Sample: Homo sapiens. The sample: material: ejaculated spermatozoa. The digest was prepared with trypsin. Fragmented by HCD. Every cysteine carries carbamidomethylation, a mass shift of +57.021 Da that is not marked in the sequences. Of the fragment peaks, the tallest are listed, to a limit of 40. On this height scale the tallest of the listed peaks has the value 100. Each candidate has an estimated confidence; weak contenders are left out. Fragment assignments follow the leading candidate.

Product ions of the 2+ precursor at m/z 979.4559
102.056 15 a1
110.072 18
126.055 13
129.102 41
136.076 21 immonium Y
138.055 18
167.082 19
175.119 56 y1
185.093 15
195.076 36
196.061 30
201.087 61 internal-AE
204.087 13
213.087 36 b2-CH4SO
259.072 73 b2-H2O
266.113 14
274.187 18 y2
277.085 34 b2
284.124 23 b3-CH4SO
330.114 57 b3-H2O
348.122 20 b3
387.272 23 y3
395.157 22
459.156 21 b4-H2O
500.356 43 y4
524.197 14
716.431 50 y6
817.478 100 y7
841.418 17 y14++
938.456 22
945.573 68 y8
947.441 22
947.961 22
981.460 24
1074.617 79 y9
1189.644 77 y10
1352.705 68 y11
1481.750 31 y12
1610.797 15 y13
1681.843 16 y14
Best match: EM(+15.99)AEEYDEKTSELLVR
ID confidence: 0.99
PTMs: oxidation on M2
Formula: C82H132N20O33S
Theoretical neutral mass: 1956.8986 Da
Intensity explained: 75%
Backbone bonds with an ion: 13 of 15
Observed mass: 1956.897 Da